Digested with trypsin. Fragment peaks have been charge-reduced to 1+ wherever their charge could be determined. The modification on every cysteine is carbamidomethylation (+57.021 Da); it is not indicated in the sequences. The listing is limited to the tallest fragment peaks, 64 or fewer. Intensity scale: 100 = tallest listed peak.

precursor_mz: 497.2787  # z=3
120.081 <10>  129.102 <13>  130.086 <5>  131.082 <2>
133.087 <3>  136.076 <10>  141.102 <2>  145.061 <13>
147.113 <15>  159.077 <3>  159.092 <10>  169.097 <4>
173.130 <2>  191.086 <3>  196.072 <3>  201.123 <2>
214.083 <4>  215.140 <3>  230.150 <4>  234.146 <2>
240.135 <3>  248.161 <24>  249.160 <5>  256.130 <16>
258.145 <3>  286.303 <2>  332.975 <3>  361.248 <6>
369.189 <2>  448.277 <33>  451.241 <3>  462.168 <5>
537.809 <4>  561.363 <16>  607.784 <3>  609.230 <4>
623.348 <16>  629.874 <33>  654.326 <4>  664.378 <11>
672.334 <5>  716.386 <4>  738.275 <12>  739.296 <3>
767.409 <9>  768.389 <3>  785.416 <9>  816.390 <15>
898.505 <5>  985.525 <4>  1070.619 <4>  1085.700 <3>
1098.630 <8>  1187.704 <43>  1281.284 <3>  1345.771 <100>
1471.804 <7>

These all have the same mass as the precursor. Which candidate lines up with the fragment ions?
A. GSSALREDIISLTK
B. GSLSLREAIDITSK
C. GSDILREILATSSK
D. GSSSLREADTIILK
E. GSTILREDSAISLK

GSSALREDIISLTK, labeled A.

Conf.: 0.99
Matched peaks: y1-H2O (129.102); y1-NH3 (130.086); int SA-CO (131.082); b2 (145.061); y1 (147.113); int SA (159.077); int IS-CO (173.130); int IS (201.123); b3-H2O (214.083); int LT (215.140); y2-H2O (230.150); y2 (248.161); y3 (361.248); y4 (448.277); y9²⁺ (537.809); y5 (561.363); y11²⁺ (629.874); y12-H2O²⁺ (664.378); b8 (816.390); y10 (1187.704); y12 (1345.771)